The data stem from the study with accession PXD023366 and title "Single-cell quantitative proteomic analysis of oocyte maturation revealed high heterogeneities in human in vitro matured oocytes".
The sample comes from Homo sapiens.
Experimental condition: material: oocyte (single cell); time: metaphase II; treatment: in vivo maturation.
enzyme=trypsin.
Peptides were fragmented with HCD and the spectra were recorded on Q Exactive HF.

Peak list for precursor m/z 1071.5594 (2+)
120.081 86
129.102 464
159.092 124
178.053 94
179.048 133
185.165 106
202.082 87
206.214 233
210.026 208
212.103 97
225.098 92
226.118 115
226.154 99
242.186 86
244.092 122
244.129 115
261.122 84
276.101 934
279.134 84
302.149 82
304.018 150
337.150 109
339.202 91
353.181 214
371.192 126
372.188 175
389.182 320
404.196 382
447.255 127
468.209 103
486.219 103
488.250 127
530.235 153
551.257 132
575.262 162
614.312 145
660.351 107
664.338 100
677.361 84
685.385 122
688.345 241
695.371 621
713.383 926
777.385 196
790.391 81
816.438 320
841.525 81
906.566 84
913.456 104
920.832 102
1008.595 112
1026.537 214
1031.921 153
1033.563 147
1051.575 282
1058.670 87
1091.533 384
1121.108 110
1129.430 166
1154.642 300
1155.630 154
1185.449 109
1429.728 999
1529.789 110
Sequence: ELQDKVPQLPGFSWIKPC(cam)
Probability: 99%
Modifications: carbamidomethylation on C18
Formula: C99H152N24O27S
Error: +2.9 ppm
From protein: Arginase-2, mitochondrial (ARG2, P78540)
Location: 170-187
Organism: Homo sapiens
Cleavage: one end was not made by the enzyme
Fragment ions: y(12) = 1429.728, y(2) = 276.101, b(6) = 713.383, b(6)-H2O = 695.371, y(9) = 1091.533, y(3) = 404.196, int(PGFS) = 389.182, b(9) = 1051.575, int(PGFSWI) = 688.345, b(3)-H2O = 353.181, int(QDK) = 372.188, int(PGFSW) = 575.262, b(9)-H2O = 1033.563, b(5) = 614.312, y(1) = 179.048, b(3) = 371.192, immonium W = 159.092, a(6) = 685.385, int(QD) = 244.092, int(DK) = 244.129, int(PQ) = 226.118, b(4)-H2O = 468.209, b(4) = 486.219, int(KP) = 226.154, int(PQL) = 339.202, immonium F = 120.081, int(IK) = 242.186, int(PGF) = 302.149, y(6) = 790.391